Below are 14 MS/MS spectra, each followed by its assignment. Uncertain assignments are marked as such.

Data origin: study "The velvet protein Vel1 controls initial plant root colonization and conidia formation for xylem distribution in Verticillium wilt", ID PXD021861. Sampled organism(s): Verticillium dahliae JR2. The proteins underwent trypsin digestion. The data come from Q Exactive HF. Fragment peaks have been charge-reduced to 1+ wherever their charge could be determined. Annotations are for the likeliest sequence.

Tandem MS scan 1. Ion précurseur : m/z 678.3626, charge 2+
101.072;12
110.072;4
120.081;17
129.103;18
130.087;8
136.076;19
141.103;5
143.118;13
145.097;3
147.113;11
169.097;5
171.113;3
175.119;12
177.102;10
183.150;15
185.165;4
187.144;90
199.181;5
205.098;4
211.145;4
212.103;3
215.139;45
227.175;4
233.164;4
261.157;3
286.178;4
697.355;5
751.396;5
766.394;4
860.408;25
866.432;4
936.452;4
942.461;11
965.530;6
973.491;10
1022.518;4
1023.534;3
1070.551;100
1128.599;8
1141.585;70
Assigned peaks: 1070.551 [y_9], 187.144 [a_2], 1141.585 [y_10], 215.139 [b_2], 860.408 [y_7], 136.076 [immonium Y], 129.103 [y_1-H2O], 183.150 [internal PI-CO], 101.072 [immonium Q], 147.113 [y_1], 973.491 [y_8], 130.087 [y_1-NH3], 169.097 [internal AP], 141.103 [internal AP-CO], 697.355 [y_6], 286.178 [b_3], 211.145 [internal PI]
Sequence: TIAPIYAQLSEK + a sodium ion in place of a proton (+21.982 Da) (site open) - 90%
Taxon: Verticillium dahliae

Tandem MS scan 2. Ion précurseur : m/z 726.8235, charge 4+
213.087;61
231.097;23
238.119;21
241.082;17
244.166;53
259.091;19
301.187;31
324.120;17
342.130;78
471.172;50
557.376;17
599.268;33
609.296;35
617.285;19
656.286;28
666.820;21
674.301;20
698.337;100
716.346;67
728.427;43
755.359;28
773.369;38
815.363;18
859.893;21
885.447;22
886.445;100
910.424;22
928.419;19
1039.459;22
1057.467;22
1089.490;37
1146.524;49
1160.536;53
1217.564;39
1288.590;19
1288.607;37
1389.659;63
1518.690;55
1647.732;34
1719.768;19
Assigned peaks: 698.337 [b_6-H2O], 342.130 [b_3-H2O], 716.346 [b_6], 1389.659 [y_12], 213.087 [b_2-H2O], 1518.690 [y_13], 244.166 [y_2], 471.172 [internal PDEE], 1146.524 [y_9], 1217.564 [y_10], 1288.607 [y_11], 1647.732 [y_14], 599.268 [b_5-H2O], 231.097 [b_2], 1039.459 [b_9-H2O], 1057.467 [b_9], 910.424 [b_8-H2O], 859.893 [y_15²⁺], 617.285 [b_5], 259.091 [internal EE], 928.419 [b_8], 815.363 [y_14-H2O²⁺], 557.376 [y_4], 241.082 [internal EE-H2O]
Sequence: ETEKEVPDEEAEETAADEDDDK(cam)KPK - 35% / ETEKEVPDEEAEETAADEDDDKK(cam)PK - 35%
The doubt is over which residue is modified.

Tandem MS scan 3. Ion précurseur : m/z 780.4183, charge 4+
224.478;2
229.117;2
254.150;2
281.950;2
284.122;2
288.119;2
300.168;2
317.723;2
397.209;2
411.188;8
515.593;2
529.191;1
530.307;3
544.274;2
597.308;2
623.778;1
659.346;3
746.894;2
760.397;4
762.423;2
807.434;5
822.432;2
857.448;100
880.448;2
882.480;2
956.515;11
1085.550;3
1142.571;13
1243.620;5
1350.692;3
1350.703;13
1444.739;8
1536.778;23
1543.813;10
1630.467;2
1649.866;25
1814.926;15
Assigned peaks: 857.448 [y_7], 1649.866 [b_15], 1536.778 [b_14], 1350.703 [b_13], 1142.571 [y_10], 956.515 [y_8], 807.434 [b_8], 1243.620 [y_11], 760.397 [y_6], 659.346 [y_5], 530.307 [y_4], 1085.550 [y_9], 284.122 [internal PEG], 229.117 [internal EV], 288.119 [internal TGE], 597.308 [b_6], 300.168 [internal WL], 544.274 [internal PEGLF], 397.209 [internal LPEG]
Sequence: (cam)-APGGKEPLPEGLFWLLLTGEVPTEQQVR - 20% / APGGK(cam)EPLPEGLFWLLLTGEVPTEQQVR - 10%
The doubt is over which residue is modified.

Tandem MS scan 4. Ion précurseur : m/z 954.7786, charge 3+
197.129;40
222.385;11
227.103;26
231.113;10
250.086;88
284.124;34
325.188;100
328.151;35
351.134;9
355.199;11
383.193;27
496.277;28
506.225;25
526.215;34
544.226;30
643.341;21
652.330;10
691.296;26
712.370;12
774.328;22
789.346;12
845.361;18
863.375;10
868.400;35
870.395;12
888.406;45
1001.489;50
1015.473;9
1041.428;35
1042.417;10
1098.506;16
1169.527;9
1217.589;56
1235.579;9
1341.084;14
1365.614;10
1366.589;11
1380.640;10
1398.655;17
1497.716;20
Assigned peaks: 325.188 [internal PVQ], 250.086 [y_2], 1217.589 [b_12-H2O], 1001.489 [b_10], 888.406 [b_9], 328.151 [internal PET], 1041.428 [y_9], 284.124 [internal PEG], 544.226 [internal PETSE], 496.277 [internal PEGVI], 383.193 [internal PEGV], 691.296 [internal PETSEF], 506.225 [b_5], 643.341 [internal PEGVIF], 1497.716 [b_14], 1398.655 [b_13], 870.395 [b_9-H2O], 789.346 [b_8], 1380.640 [b_13-H2O], 1365.614 [y_12], 652.330 [internal PVQPET], 351.134 [y_3], 1235.579 [b_12]
Sequence: VGDSFPEGVIFSYVPVQPETSEFTAC(cam) - 90%
Modified residues: carbamidomethylation on C26; Elemental formula: C130H188N28O43S; Mass error: +1.2 ppm; Bonds covered: 10 of 25; Taxon: Verticillium dahliae

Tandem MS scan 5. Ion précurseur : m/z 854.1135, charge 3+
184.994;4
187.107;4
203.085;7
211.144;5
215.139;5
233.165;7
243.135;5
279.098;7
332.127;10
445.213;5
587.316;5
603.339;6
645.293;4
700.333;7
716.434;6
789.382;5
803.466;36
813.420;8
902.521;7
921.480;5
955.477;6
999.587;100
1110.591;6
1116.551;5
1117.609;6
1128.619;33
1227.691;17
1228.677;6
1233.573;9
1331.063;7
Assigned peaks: 999.587 [y_9], 803.466 [y_7], 1128.619 [y_10], 1227.691 [y_11], 332.127 [b_3], 1233.573 [b_12], 813.420 [b_8], 700.333 [b_7], 902.521 [y_8], 203.085 [b_2], 279.098 [internal YD], 603.339 [y_5], 955.477 [b_10], 716.434 [y_6], 215.139 [internal EI-CO], 445.213 [b_4], 587.316 [internal PALAAY], 243.135 [internal EI], 187.107 [internal VS]
Sequence: MAEISPALAAYDVVEPVSLQQLSK isolated at M+1 - 99%
Modified residues: none; Elemental formula: C114H187N27O37S; Bonds covered: 14 of 23

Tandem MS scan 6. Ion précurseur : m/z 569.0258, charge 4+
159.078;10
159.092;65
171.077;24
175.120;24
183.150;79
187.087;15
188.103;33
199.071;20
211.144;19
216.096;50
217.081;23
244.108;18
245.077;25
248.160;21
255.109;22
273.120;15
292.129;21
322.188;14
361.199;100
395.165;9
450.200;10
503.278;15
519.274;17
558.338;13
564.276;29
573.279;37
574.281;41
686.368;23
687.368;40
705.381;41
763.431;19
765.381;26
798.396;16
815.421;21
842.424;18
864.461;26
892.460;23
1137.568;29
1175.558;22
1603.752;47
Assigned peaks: 159.092 [immonium W], 216.096 [b_2], 1603.752 [y_15], 705.381 [y_7], 687.368 [y_7-H2O], 188.103 [a_2], 564.276 [precursor-H2O⁴⁺], 255.109 [b_3-H2O], 1175.558 [y_11], 292.129 [internal GYA], 248.160 [y_2], 199.071 [b_2-NH3], 842.424 [y_8], 519.274 [y_5], 273.120 [b_3], 395.165 [internal AHAD]
Sequence: NTGWPIGYAHADFHSVEAATK isolated at M+1 - 90%
Modified residues: none; Elemental formula: C103H146N28O31; Bonds covered: 8 of 20

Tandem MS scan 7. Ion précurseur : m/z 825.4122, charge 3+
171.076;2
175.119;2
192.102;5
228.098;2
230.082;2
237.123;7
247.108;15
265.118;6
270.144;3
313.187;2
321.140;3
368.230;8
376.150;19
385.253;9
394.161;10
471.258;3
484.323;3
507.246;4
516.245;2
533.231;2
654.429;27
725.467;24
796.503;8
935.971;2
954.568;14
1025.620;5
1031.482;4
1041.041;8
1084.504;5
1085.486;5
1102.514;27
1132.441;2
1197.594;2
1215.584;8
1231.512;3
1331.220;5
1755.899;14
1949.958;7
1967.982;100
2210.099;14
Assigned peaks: 1967.982 [y_19], 654.429 [y_6], 725.467 [y_7], 376.150 [b_3-H2O], 247.108 [b_2-H2O], 2210.099 [y_21], 954.568 [y_10], 1755.899 [y_17], 394.161 [b_3], 385.253 [y_3], 1041.041 [y_20²⁺], 796.503 [y_8], 368.230 [y_3-NH3], 237.123 [a_2], 1949.958 [y_19-H2O], 265.118 [b_2], 1025.620 [y_11], 507.246 [b_4], 484.323 [y_4], 1231.512 [b_10], 175.119 [y_1], 313.187 [internal AAGL], 935.971 [y_18²⁺], 1132.441 [b_9]
Sequence: YTELPDFDEVFAAGTAAGLVPIR + a sodium ion in place of a proton (+21.982 Da) (site open) - 90%
Taxon: Verticillium dahliae

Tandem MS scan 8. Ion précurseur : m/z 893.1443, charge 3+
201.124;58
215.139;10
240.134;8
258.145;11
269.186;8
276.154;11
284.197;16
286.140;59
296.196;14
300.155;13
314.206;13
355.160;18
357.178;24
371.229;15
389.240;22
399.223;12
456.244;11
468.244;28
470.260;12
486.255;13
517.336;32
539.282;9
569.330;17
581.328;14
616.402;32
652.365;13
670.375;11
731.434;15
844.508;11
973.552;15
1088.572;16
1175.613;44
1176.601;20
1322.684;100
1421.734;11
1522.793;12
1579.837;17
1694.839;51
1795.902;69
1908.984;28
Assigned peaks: 1322.684 [y_11], 1795.902 [y_16], 286.140 [internal LGD], 201.124 [b_2], 1694.839 [y_15], 1175.613 [y_10], 616.402 [y_5], 517.336 [y_4], 1908.984 [y_17], 468.244 [b_5-H2O], 357.178 [internal GDLA], 389.240 [y_3], 1579.837 [y_14], 284.197 [internal ILG], 1088.572 [y_9], 731.434 [y_6], 371.229 [b_4], 973.552 [y_8], 296.196 [b_3-H2O], 581.328 [b_6-H2O], 314.206 [b_3], 300.155 [internal DLA], 486.255 [b_5], 652.365 [b_7-H2O], 1522.793 [y_13], 399.223 [internal ILGD], 276.154 [y_2], 1421.734 [y_12], 844.508 [y_7], 258.145 [y_2-H2O], 670.375 [b_7], 215.139 [internal LT]
Sequence: SILGDLAVLTN(deam)GTVFSDELDVKLEK - 90%
Modified residues: deamidation on N11; Elemental formula: C119H197N27O42; Mass error: +0.0 ppm; Bonds covered: 21 of 24

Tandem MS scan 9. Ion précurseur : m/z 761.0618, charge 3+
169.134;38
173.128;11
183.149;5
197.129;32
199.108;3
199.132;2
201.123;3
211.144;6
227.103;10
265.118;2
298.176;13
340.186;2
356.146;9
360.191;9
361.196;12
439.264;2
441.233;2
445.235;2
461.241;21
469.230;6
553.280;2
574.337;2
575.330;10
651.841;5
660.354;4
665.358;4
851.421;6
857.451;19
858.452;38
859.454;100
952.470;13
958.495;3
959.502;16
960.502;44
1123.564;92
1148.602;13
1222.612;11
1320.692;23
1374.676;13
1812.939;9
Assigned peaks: no assignments
Sequence: none found

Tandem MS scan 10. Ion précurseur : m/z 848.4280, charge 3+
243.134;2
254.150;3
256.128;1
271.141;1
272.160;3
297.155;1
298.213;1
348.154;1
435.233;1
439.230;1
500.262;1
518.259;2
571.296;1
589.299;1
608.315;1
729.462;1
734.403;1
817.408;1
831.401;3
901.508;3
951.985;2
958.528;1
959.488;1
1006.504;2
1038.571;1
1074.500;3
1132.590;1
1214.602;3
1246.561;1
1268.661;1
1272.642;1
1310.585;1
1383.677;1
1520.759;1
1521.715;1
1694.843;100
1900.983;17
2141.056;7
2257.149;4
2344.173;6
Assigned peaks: 1900.983 [y_18], 2141.056 [y_20-NH3], 2344.173 [y_22], 2257.149 [y_21], 901.508 [y_9], 272.160 [internal VAT], 254.150 [internal VAT-H2O], 1006.504 [b_11-NH3], 1383.677 [y_13], 1520.759 [y_14], 729.462 [y_7], 1038.571 [y_10], 817.408 [y_15²⁺], 1268.661 [y_12]
Sequence: GAASVQEPGLLHDETHGDVATAVIR - 90%
Modified residues: none; Elemental formula: C108H175N33O38; Mass error: -6.1 ppm; Bonds covered: 10 of 24

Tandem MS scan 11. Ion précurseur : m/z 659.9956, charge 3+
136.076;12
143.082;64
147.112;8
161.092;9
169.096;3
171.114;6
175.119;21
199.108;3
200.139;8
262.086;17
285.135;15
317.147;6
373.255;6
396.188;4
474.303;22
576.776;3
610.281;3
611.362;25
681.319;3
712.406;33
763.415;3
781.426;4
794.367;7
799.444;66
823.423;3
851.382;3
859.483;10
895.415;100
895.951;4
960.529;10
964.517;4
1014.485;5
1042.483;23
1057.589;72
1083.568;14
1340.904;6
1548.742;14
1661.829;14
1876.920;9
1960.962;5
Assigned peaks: 895.415 [b_8], 799.444 [y_7], 712.406 [y_6], 611.362 [y_5], 1042.483 [b_9], 474.303 [y_4], 175.119 [y_1], 285.135 [internal FH], 1548.742 [y_13], 1661.829 [y_14], 1083.568 [y_9], 1876.920 [y_16], 161.092 [a_2], 794.367 [b_14-H2O²⁺], 373.255 [y_3], 317.147 [b_3], 1014.485 [a_9], 781.426 [y_7-H2O]
Sequence: TSQLNTIDFHSTHTVVR and a sodium ion in place of a proton (+21.982 Da), position not fixed by the fragments - 90%
Taxon: Verticillium dahliae

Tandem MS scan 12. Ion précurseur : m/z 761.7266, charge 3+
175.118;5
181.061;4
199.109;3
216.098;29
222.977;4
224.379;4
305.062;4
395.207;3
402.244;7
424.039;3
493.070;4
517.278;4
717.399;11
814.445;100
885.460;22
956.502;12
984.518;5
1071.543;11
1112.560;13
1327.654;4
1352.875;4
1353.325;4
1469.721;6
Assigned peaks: 814.445 [y_7], 216.098 [b_2], 885.460 [b_8], 956.502 [y_9], 717.399 [y_6], 1071.543 [y_10], 402.244 [y_3], 1469.721 [b_14], 175.118 [y_1], 984.518 [b_9], 1327.654 [b_12], 517.278 [y_4], 199.109 [internal PT]
Sequence: SQLGDRLN(deam)VEVDAAPTVDLNR - 95%
Modified residues: deamidation on N8; Elemental formula: C95H159N29O36; Mass error: +3.4 ppm; Bonds covered: 10 of 20

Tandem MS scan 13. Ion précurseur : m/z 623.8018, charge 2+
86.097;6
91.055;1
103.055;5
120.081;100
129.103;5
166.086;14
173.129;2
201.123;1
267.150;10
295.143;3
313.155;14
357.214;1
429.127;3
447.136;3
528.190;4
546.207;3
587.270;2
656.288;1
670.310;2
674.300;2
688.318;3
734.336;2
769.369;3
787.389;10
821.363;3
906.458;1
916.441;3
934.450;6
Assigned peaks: 120.081 [immonium F], 166.086 [y_1], 313.155 [y_2], 787.389 [b_7], 934.450 [b_8], 86.097 [immonium L/I], 295.143 [y_2-H2O], 916.441 [b_8-H2O], 769.369 [b_7-H2O], 447.136 [internal DDDT], 688.318 [b_6], 587.270 [b_5], 173.129 [internal TV-CO], 670.310 [b_6-H2O], 357.214 [b_3], 906.458 [a_8], 201.123 [internal TV]
Sequence: IKDDDTVFFF - 99%
Modified residues: none; Elemental formula: C60H83N11O18; Mass error: -2.2 ppm; Bonds covered: 6 of 9; Taxon: Verticillium dahliae

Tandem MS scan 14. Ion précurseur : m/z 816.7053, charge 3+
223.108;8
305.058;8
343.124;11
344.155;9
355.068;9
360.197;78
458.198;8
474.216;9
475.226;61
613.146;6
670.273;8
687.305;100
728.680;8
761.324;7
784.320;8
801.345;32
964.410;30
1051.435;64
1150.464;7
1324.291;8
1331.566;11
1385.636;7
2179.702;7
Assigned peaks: 687.305 [y_6], 360.197 [y_3], 1051.435 [y_9], 475.226 [y_4], 801.345 [y_7], 964.410 [y_8], 343.124 [b_4-H2O], 474.216 [b_5], 344.155 [y_6²⁺], 670.273 [y_6-NH3], 784.320 [y_7-NH3], 458.198 [y_4-NH3], 761.324 [b_8]
Sequence: DTGSLTEGVGFFSVSYNPDN(deam)GQR - 90%
Modified residues: deamidation on N20; Elemental formula: C105H154N28O40; Mass error: +2.6 ppm; Bonds covered: 8 of 22; Taxon: Verticillium dahliae